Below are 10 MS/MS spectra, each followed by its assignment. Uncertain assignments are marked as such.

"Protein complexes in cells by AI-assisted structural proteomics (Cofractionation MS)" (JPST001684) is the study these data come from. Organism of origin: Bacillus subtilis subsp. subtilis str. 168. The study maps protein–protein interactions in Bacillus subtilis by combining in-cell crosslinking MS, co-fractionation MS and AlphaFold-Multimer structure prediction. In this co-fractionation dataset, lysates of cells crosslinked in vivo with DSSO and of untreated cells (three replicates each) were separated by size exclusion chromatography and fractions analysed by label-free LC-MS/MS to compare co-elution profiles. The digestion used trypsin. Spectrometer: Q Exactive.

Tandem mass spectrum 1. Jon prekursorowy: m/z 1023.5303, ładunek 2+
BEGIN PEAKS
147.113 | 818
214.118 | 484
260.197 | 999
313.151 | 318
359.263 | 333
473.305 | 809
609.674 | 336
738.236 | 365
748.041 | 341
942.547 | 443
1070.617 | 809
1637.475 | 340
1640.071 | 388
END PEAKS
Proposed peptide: TGTAEQM[Oxidation]QIQQEIVNVLK (prob. 90%)
Fragment annotation: y1 = 147.113; int. VN = 214.118; y2 = 260.197; b4-H2O = 313.151; y3 = 359.263; y4 = 473.305; y8 = 942.547; y9 = 1070.617

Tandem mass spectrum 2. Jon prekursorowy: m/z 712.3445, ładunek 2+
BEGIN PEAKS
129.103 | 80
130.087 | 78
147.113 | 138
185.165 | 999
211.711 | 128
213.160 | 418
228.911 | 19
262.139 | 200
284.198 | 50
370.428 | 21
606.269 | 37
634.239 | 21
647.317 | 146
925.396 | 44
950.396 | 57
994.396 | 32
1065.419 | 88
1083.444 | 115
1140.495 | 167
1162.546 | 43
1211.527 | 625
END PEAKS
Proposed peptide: VIAGGTYDRNDDK (prob. 99%)
Fragment annotation: y1-H2O = 129.103; y1-NH3 = 130.087; y1 = 147.113; a2 = 185.165; b2 = 213.160; y2 = 262.139; b3 = 284.198; y11++ = 606.269; y5 = 647.317; y7 = 925.396; y10 = 1140.495; b11 = 1162.546; y11 = 1211.527

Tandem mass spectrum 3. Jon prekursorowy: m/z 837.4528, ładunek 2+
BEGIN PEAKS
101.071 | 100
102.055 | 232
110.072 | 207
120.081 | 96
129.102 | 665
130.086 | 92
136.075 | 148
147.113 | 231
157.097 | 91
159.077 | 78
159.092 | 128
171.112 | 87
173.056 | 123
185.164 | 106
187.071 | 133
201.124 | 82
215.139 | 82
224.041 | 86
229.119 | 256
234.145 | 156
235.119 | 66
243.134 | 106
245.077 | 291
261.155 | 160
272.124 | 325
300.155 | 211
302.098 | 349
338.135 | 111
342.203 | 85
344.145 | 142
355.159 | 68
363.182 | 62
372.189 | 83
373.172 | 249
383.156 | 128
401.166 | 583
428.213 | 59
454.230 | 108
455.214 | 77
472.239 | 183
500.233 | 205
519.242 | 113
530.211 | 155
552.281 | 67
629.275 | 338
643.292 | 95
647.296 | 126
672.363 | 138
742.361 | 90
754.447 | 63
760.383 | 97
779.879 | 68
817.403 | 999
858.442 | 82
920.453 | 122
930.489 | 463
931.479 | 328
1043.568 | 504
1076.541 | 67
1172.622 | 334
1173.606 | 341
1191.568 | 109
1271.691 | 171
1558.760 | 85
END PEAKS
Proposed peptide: KLQLDGVSLDELESK (prob. 90%)
Fragment annotation: immonium Q = 101.071; immonium E = 102.055; y1-H2O = 129.102; y1-NH3 = 130.086; y1 = 147.113; y2 = 234.145; y3 = 363.182; b7 = 754.447; y8 = 920.453; y10 = 1076.541; y11 = 1191.568

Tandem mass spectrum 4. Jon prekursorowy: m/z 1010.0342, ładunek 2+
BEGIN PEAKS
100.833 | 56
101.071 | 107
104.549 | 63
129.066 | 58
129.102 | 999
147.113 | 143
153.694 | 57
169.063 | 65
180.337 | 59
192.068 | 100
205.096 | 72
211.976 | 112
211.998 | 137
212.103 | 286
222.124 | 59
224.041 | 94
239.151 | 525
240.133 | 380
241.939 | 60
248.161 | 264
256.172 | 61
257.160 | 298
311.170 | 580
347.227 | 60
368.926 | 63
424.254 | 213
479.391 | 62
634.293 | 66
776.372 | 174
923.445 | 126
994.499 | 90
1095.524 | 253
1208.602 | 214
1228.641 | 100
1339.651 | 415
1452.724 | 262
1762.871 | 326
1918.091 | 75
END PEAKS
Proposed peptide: KQPNVIMLTAFGQEDVTK (prob. 99%)
Fragment annotation: immonium Q = 101.071; y1-H2O = 129.102; y1 = 147.113; int. FG = 205.096; int. PN = 212.103; b2-H2O = 239.151; b2-NH3 = 240.133; y2 = 248.161; b2 = 257.160; int. PNV = 311.170; y3 = 347.227; int. PNVI = 424.254; y7 = 776.372; y8 = 923.445; y9 = 994.499; y10 = 1095.524; y11 = 1208.602; y12 = 1339.651; y13 = 1452.724; y16 = 1762.871

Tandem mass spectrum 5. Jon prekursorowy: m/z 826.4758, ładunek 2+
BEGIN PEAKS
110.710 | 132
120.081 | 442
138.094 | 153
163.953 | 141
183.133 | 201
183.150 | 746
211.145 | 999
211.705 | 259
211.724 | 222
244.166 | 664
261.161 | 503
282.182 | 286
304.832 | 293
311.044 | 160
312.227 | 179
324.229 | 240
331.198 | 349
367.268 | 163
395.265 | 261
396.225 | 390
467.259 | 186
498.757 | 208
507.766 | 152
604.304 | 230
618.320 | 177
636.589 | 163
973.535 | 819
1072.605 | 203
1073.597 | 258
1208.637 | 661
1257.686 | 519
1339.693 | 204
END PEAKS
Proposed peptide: IPLANAVIELC[+71.0371]LSPK (prob. 90%)
Fragment annotation: a2 = 183.150; b2 = 211.145; y2 = 244.166; int. PLA = 282.182; b3 = 324.229; y3 = 331.198; a4 = 367.268; b4 = 395.265; int. PLAN = 396.225; int. PLANA = 467.259; y5 = 618.320; y8 = 973.535; y9 = 1072.605; y11 = 1257.686

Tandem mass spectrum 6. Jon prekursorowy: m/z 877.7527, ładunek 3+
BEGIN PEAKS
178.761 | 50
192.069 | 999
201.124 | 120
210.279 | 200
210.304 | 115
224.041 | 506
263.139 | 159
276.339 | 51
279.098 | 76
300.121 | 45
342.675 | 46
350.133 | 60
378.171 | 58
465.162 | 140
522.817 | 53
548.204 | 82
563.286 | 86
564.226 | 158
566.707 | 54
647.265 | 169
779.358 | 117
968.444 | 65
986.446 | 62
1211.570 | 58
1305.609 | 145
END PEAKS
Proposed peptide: EGLTQDDQVILNPSDQVTDGMEVK (prob. 60%); alternatively another sequence or form (prob. 40%)
Fragment annotation: y5 = 563.286; y7 = 779.358; b9-H2O = 968.444; b9 = 986.446; y12 = 1305.609

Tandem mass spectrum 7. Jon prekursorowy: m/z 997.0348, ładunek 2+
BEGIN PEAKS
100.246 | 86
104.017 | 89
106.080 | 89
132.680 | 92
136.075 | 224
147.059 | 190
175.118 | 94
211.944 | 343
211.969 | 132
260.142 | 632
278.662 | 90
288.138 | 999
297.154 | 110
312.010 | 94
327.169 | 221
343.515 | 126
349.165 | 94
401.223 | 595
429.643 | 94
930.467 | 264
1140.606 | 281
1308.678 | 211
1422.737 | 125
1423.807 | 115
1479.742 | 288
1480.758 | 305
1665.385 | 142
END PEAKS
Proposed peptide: C[+71.0371]ILLGGGPAPLPLLEEC[+71.0371]R (prob. 90%)
Fragment annotation: a1 = 147.059; y1 = 175.118; a2 = 260.142; b2 = 288.138; y2 = 349.165; b3 = 401.223; y7 = 930.467; y9 = 1140.606; y11 = 1308.678; y13 = 1422.737; y14 = 1479.742; y14 M+1 = 1480.758

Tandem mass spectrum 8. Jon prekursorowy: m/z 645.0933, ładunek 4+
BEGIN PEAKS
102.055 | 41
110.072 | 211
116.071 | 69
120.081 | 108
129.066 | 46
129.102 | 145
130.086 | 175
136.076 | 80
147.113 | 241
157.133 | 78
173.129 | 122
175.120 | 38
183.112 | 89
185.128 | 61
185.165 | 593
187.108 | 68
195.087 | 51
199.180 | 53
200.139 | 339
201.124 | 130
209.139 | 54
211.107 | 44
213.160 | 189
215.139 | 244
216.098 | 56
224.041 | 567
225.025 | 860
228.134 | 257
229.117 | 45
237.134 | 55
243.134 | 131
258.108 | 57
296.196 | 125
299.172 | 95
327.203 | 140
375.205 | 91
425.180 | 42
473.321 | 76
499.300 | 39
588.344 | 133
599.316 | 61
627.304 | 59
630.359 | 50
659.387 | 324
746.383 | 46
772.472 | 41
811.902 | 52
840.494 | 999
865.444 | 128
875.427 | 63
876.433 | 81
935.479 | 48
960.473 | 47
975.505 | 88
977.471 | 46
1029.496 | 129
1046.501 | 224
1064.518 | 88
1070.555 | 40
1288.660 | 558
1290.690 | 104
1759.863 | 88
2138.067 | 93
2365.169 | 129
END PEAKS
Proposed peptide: VLNIAIGHHTLGC[+71.0371]IESSERESIK (prob. 90%)
Fragment annotation: immonium E = 102.055; immonium H = 110.072; y1-H2O = 129.102; y1-NH3 = 130.086; y1 = 147.113; a2 = 185.165; b2 = 213.160; int. NIA = 299.172; b3 = 327.203; y14++ = 811.902; b16++ = 865.444; y8 = 935.479; y17++ = 977.471; y9-H2O = 1046.501; y9 = 1064.518; y15 = 1759.863; y19 = 2138.067; y21 = 2365.169

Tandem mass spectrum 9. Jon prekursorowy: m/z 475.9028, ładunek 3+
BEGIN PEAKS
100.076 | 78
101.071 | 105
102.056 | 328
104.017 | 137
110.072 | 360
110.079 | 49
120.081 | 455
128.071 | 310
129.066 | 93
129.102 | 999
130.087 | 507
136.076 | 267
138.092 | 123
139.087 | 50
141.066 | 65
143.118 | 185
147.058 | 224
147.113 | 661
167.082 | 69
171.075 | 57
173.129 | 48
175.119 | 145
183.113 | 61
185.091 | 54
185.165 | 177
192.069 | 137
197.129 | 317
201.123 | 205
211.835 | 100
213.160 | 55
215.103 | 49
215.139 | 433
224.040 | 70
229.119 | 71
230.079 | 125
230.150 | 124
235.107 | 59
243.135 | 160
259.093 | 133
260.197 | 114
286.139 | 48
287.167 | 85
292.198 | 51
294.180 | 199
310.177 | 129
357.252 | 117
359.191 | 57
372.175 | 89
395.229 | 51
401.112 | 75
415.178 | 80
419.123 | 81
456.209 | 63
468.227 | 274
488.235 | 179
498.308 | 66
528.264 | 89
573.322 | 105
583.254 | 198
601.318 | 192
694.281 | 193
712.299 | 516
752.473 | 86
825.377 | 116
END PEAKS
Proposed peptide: TKEEILEDC[+71.0371]FK (prob. 90%)
Fragment annotation: immonium E = 102.056; immonium F = 120.081; y1-H2O = 129.102; y1-NH3 = 130.087; y1 = 147.113; b2 = 230.150; y2 = 294.180; b3 = 359.191; int. EEI = 372.175; int. EDC[+71.0371]-H2O = 401.112; int. EDC[+71.0371] = 419.123; y3 = 468.227; b4 = 488.235; a5 = 573.322; y4 = 583.254; b5 = 601.318; y5-H2O = 694.281; y5 = 712.299; y6 = 825.377

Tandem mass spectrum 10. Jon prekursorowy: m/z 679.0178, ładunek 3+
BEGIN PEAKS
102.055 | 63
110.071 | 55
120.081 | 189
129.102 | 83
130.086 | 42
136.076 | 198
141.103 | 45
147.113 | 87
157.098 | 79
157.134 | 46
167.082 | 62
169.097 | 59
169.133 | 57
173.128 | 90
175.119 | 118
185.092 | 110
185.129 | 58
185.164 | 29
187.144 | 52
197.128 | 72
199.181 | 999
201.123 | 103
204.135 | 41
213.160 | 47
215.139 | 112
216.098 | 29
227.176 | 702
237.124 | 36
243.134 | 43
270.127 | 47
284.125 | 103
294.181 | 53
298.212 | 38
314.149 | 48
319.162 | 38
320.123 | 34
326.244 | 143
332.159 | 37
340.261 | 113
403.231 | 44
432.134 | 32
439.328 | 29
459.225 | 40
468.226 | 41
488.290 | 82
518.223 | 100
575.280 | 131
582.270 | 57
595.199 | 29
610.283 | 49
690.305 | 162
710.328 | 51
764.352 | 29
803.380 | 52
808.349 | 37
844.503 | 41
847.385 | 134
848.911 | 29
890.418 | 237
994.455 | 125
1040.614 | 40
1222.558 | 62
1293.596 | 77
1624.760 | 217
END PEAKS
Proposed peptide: IIIAPSFADIFHQNC[+71.0371]FK (prob. 90%)
Fragment annotation: immonium H = 110.071; immonium F = 120.081; y1-H2O = 129.102; y1-NH3 = 130.086; int. AP-CO = 141.103; y1 = 147.113; int. PS-CO = 157.098; int. IA-CO = 157.134; int. PS-H2O = 167.082; int. AP = 169.097; int. PS = 185.092; int. IA = 185.129; a2 = 199.181; b2 = 227.176; y2 = 294.181; int. IIA = 298.212; int. PSF-H2O = 314.149; int. PSF = 332.159; b3 = 340.261; y3 = 468.226; int. PSFAD = 518.223; y4 = 582.270; y5 = 710.328; y12++ = 764.352; y6 = 847.385; y7 = 994.455; y9 = 1222.558; y10 = 1293.596; y13 = 1624.760